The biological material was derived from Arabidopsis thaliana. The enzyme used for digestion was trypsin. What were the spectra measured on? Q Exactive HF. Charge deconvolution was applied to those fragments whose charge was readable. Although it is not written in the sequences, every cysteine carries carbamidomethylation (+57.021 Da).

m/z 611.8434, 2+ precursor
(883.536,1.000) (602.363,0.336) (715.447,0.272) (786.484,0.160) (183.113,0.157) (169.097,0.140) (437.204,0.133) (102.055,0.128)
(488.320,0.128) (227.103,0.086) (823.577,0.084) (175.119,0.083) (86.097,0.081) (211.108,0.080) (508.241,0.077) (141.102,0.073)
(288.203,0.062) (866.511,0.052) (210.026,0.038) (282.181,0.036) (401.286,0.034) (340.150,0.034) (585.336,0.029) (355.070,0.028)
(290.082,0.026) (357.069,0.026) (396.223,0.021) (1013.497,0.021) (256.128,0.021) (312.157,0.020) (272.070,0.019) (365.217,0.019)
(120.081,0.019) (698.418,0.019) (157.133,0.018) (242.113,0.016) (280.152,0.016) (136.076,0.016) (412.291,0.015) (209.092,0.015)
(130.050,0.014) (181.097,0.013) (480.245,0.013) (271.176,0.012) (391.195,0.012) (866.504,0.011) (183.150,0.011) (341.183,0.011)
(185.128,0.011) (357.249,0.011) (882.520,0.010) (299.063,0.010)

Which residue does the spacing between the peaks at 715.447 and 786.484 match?
Subtraction gives 71.037, which matches the residue mass of alanine (A) (71.037).

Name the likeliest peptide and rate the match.
[Gln->pyro-Glu]-QVEPALNSILR
How sure: secure

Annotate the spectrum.
mz,ion
883.54,y8
602.36,y5
715.45,y6
786.48,y7
183.11,a2
169.10,int(PA)
437.20,b4
102.06,immonium E
488.32,y4
227.10,int(EP)
175.12,y1
86.10,immonium L/I
211.11,b2
508.24,b5
141.10,int(PA-28)
288.20,y2
866.51,y8-17
282.18,int(PAL)
401.29,y3
340.15,b3
585.34,y5-17
396.22,int(PALN)
312.16,a3
698.42,y6-17
157.13,int(AL-28)
209.09,int(EP-18)
480.25,a5
271.18,y2-17
185.13,int(AL)

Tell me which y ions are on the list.
y1, y2, y3, y4, y5, y6, y7 and y8.

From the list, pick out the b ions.
b2, b3, b4 and b5.

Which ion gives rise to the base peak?
m/z 883.536 is identified as y8, representing the last 8 residues (PALNSILR), charge 1+.

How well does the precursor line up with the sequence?
A theoretical m/z of 611.8431 puts the error at +0.4 ppm.